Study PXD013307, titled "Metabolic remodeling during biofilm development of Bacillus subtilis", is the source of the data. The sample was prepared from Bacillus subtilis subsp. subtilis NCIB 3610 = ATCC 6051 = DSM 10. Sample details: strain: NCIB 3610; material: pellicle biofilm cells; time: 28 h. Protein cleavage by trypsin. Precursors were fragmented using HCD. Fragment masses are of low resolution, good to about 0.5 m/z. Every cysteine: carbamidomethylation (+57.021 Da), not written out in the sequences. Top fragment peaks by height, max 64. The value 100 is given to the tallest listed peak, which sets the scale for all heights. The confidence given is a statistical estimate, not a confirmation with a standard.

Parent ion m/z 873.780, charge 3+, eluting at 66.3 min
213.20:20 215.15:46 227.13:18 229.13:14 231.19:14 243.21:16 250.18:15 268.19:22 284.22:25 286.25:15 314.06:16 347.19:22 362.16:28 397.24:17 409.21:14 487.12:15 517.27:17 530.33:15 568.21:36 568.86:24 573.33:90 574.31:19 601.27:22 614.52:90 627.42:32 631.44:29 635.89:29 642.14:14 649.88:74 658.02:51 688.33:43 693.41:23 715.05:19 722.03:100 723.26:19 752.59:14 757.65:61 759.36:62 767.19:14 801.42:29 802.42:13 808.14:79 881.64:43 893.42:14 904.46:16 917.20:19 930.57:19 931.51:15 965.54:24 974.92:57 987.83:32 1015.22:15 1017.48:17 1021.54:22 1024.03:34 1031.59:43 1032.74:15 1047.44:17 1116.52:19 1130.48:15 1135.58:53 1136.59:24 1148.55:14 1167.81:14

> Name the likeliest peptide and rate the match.
- ITAYADRLLEDLEELDWPESIK | 99%

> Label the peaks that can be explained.
215.15	b2
243.21	y2-NH3
268.19	b3-H2O
286.25	b3
347.19	y3
573.33	y5
574.31	y5 iso1
631.44	b11^2
688.33	b12^2
752.59	b13^2
759.36	y6
808.14	b14-H2O^2
904.46	b8
1015.22	b17-H2O^2
1017.48	b9
1024.03	b17^2
1116.52	y9
1167.81	y19^2

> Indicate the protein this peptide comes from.
Leucine--tRNA ligase (leuS, P36430), residues 194 to 215.

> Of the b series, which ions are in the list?
b2, b3, b8, b9, b11, b12, b13 and b17.

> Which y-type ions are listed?
y3, y5, y6, y9 and y19.